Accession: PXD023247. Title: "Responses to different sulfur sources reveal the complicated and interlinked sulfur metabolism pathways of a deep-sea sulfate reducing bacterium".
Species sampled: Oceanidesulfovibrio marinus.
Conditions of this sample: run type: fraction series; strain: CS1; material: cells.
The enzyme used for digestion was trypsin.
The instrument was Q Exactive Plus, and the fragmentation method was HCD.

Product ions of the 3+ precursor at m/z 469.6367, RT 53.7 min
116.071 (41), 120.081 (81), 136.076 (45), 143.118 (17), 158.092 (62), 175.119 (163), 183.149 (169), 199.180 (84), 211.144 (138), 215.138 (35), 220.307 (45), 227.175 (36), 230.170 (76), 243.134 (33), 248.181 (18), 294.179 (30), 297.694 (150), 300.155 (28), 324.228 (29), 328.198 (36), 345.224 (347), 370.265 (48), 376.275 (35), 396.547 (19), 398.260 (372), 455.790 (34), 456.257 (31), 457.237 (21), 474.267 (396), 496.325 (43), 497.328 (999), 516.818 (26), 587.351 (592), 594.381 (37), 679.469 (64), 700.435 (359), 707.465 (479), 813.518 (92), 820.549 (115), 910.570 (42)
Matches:
- [+229.1629]-PAVPLIIEGLR (firm)
Monoisotopic mass: 1405.8860 Da
Error: +1.6 ppm
Matched intensity: 90%
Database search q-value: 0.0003
Protein: Glutamine--fructose-6-phosphate aminotransferase [isomerizing] (glmS, A0ABX6NHY8)
Organism: Oceanidesulfovibrio marinus
Measured neutral mass: 1405.888 Da
Peak labels: 497.328 -> b3; 587.351 -> y5; 707.465 -> b5; 474.267 -> y4; 398.260 -> b2; 700.435 -> y6; 345.224 -> y3; 183.149 -> int(PL-CO); 175.119 -> y1; 211.144 -> int(PL); 820.549 -> b6; 813.518 -> y7; 199.180 -> int(LI-CO); 230.170 -> whole tag; 679.469 -> a5; 158.092 -> y1-NH3; 370.265 -> a2; 910.570 -> y8; 594.381 -> b4; 328.198 -> y3-NH3; 227.175 -> int(LI); 215.138 -> int(IE-CO); 455.790 -> y8^2+; 243.134 -> int(IE); 456.257 -> y4-H2O; 294.179 -> y5^2+; 324.228 -> int(PLI); 300.155 -> int(IEG); 457.237 -> y4-NH3